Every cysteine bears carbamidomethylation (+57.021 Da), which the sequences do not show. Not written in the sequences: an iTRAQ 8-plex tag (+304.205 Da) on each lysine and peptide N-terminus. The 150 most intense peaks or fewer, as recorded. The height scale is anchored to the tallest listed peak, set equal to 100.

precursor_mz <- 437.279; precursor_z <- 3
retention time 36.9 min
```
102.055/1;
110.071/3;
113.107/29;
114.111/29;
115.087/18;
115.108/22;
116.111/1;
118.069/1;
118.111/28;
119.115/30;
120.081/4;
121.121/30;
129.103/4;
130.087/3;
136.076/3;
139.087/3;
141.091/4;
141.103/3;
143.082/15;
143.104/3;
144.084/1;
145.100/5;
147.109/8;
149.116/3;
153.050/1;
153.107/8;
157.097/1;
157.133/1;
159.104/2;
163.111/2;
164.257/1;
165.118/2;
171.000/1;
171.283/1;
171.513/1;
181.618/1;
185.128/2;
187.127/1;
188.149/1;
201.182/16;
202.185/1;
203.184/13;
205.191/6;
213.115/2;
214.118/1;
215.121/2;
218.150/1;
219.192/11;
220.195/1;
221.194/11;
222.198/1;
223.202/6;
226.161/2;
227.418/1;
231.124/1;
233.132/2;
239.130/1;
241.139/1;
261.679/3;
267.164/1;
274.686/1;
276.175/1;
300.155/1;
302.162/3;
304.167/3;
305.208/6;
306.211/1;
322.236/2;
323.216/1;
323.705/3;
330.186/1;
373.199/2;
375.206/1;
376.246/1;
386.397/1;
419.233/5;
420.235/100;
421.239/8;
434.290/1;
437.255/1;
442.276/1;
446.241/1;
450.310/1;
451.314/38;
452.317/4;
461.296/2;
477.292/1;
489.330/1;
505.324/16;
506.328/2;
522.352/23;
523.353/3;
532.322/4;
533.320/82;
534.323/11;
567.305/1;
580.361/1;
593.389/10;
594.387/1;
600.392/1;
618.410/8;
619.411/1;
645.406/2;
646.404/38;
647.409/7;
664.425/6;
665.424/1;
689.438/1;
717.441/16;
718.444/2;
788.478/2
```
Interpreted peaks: 420.235 (b_1); 533.320 (b_2); 646.404 (b_3); 451.314 (y_1); 121.121 (reporter ion); 119.115 (reporter ion); 114.111 (reporter ion); 113.107 (reporter ion); 118.111 (reporter ion); 522.352 (y_2); 115.108 (reporter ion); 115.087 (internal AA-CO); 505.324 (a_2); 717.441 (b_4); 143.082 (internal AA); 534.323 (b_2 13C); 593.389 (y_3); 421.239 (b_1 13C); 618.410 (a_3); 647.409 (b_3 13C); 305.208 (cleaved tag); 664.425 (y_4); 452.317 (y_1 13C); 523.353 (y_2 13C); 261.679 (y_2++); 718.444 (b_4 13C); 226.161 (y_1++); 185.128 (internal IA); 506.328 (a_2 13C); 788.478 (b_5); 594.387 (y_3 13C); 619.411 (a_3 13C); 116.111 (reporter ion); 214.118 (internal AAA); 157.133 (internal IA-CO); 665.424 (y_4 13C); 306.211 (cleaved tag 13C); 144.084 (internal AA 13C); 434.290 (y_1-NH3)
Call: DIIAAAK, probability 65% / DLLAAAK, probability 35%
Leucine and isoleucine cannot be told apart here.

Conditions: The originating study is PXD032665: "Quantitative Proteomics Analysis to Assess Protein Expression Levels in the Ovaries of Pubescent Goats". The sample was sourced from Capra hircus. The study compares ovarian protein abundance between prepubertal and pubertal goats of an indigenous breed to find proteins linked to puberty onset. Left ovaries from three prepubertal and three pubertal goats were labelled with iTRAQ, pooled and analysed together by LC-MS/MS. Sample details: strain: Anhui white goat; material: ovary; itraq mix: prepubertal and pubertal ovaries. Protein digestion was performed with trypsin. Mass spectrometer used: Q Exactive HF.